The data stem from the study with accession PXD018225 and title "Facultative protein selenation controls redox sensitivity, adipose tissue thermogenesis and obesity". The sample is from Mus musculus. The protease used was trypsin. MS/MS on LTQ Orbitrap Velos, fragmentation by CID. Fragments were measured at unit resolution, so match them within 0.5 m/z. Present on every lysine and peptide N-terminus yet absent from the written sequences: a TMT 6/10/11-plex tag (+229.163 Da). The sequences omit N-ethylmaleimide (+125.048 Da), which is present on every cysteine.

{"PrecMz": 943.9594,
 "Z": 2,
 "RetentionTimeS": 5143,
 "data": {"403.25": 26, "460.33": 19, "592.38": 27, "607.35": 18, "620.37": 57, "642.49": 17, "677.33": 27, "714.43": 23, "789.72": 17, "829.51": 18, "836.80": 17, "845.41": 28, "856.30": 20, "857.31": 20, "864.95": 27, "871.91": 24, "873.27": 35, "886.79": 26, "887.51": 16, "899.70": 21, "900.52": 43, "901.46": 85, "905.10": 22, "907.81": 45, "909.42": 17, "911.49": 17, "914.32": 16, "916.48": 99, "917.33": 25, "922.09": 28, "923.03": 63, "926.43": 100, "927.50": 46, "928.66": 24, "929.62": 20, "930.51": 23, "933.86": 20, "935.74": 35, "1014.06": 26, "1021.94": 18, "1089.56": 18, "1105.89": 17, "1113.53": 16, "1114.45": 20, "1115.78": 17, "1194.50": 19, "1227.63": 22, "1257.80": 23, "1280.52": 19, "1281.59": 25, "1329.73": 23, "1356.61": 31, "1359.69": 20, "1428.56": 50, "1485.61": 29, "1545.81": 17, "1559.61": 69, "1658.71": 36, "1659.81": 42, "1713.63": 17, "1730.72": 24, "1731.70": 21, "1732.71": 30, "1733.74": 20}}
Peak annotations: 403.25 y2, 460.33 b2, 607.35 b3, 714.43 y11^2, 1089.56 y8-17, 1113.53 b8, 1280.52 y10
Best candidate: VMFSSFGQIEECR
Certainty: 90%
PTMs: only the fixed ones; Formula: C80[13C]4H128N19[15N]O25S2; Matched intensity: 7%; Protein: CUGBP Elav-like family member 1 (Celf1, P28659); Location: 126-138; Precursor neutral mass: 1885.904 Da